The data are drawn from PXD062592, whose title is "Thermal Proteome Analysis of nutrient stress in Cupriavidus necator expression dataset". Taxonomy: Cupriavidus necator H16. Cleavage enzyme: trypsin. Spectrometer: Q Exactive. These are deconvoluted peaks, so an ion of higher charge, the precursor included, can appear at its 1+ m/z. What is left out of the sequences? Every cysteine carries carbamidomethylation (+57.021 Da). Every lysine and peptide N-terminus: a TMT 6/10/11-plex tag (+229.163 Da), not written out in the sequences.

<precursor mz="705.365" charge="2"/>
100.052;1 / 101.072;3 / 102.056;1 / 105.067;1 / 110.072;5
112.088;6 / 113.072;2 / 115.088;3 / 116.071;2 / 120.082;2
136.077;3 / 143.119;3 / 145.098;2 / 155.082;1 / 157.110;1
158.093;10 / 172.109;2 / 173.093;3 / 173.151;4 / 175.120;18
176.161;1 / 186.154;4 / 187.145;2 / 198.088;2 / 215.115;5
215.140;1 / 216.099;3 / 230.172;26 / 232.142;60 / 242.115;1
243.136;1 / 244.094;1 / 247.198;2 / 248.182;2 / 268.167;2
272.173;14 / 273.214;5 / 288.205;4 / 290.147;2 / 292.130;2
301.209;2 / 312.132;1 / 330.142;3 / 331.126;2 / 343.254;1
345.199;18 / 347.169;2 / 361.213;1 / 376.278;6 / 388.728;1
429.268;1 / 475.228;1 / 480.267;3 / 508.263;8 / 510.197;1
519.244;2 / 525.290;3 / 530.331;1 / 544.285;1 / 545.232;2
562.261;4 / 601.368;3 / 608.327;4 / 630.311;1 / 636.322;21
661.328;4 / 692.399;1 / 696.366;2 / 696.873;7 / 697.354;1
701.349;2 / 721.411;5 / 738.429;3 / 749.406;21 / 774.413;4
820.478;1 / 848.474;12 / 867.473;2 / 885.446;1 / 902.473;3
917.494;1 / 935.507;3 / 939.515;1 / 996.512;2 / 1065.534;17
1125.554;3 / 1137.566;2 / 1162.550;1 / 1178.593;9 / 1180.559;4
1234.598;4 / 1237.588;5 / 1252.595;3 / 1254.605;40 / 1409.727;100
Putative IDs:
* DYQLVSQDGR [firm]
PTMs: only the fixed ones; Monoisotopic mass: 1408.7149 Da; Explained intensity: 68%; Protein match: NAD-glutamate dehydrogenase (gudB, Q0KBX7); Position in protein: 241-250; Taxon: Cupriavidus necator; Order not shown by the fragments: none
Identified fragments:
  101.072 imm. Q
  112.088 imm. R-NH3
  136.077 imm. Y
  157.110 y1-H2O
  158.093 y1-NH3
  175.120 y1
  198.088 internal SQ-H2O
  215.115 y2-NH3
  216.099 internal SQ
  230.172 intact tag
  232.142 y2
  244.094 internal QD
  292.130 internal YQ
  330.142 y3-NH3
  331.126 internal SQD
  345.199 b1
  347.169 y3
  475.228 y4
  480.267 a2
  508.263 b2
  545.232 y5-NH3
  562.261 y5
  608.327 a3
  636.322 b3
  661.328 y6
  696.366 p-H2O^2
  721.411 a4
  749.406 b4
  774.413 y7
  820.478 a5
  848.474 b5
  885.446 y8-NH3
  902.473 y8
  917.494 b6-H2O
  935.507 b6
  1065.534 y9
  1178.593 b8
  1409.727 p